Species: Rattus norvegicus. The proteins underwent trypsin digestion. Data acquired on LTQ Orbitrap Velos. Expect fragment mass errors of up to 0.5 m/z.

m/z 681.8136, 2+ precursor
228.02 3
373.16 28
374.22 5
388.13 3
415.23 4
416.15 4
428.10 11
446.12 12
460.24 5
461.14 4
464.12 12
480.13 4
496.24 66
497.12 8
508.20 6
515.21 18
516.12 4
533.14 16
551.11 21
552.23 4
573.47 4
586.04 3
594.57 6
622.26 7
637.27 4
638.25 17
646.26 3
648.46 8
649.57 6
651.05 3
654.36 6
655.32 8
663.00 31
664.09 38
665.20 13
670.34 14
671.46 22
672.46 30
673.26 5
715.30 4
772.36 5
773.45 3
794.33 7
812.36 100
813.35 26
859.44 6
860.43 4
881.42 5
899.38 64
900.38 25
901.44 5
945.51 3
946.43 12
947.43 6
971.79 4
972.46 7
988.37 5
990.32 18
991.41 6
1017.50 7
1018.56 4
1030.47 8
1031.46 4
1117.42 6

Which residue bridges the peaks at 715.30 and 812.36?
The interval measures 97.06 and matches proline (P), residue mass 97.05.

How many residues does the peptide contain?
A total of 14 residues.

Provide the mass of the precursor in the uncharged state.
Evaluating 2 × (m/z − 1.00728) gives 1361.613 Da.

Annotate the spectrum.
373.16 = y(3) +PEK, 715.30 = y(7), 812.36 = y(8) +P, 899.38 = y(9) +S, 1030.47 = y(10) +M, 1117.42 = y(11) +S, 638.25 = y(13)++ +SA, 464.12 = b(5), 551.11 = b(6) +S, 990.32 = b(11), 794.33 = y(8)-H2O, 881.42 = y(9)-H2O, 228.02 = b(3)-H2O, 446.12 = b(5)-H2O, 533.14 = b(6)-H2O, 972.46 = b(11)-H2O, 672.46 = prec-H2O++, 374.22 = y(3) iso1, 552.23 = b(6) iso1, 813.35 = y(8) iso1, 900.38 = y(9) iso1, 991.41 = b(11) iso1, 1031.46 = y(10) iso1

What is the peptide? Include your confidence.
1) SSASMSPPSGTPEK (99%)

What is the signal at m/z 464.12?
mz=464.12; ion=b(5); description=the first 5 residues (SSASM), charge 1+

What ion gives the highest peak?
At m/z 812.36 the ion is y(8), which denotes the last 8 residues (PPSGTPEK), charge 1+.